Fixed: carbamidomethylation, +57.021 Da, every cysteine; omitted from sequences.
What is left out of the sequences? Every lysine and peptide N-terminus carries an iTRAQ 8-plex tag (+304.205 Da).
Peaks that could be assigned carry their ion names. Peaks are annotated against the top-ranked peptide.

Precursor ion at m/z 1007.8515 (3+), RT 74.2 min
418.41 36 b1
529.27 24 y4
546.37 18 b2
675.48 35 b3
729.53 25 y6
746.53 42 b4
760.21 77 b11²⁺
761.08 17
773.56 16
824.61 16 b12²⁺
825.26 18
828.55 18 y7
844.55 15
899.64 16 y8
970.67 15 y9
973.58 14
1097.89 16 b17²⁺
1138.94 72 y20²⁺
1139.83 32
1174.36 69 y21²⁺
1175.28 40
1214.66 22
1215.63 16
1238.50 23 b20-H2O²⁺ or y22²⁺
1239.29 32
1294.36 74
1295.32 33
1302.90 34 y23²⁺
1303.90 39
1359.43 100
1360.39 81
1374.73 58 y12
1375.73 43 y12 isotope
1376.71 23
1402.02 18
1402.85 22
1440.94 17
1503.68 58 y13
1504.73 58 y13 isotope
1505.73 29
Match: LQEAPGSFRLDEPFCAAVSIPQER
Est. probability: 0.99
Formula: C126[13C]7H209N36[15N]O41S
Monoisotopic mass: 3020.5333 Da
Error: -0.2 ppm
Intensity explained: 53%
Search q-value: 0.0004
From protein: von Willebrand factor A domain containing 5B2 (Vwa5b2, D4A7U5)
Precursor neutral mass: 3020.533 Da

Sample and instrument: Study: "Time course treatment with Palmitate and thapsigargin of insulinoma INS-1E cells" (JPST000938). organism=Rattus rattus. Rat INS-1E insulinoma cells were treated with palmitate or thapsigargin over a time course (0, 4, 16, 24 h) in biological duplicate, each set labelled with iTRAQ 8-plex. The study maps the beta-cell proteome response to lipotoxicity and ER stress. Proteins were proteolysed with trypsin. These are CID spectra acquired on LTQ Orbitrap Velos. Fragment masses are of low resolution, good to about 0.5 m/z.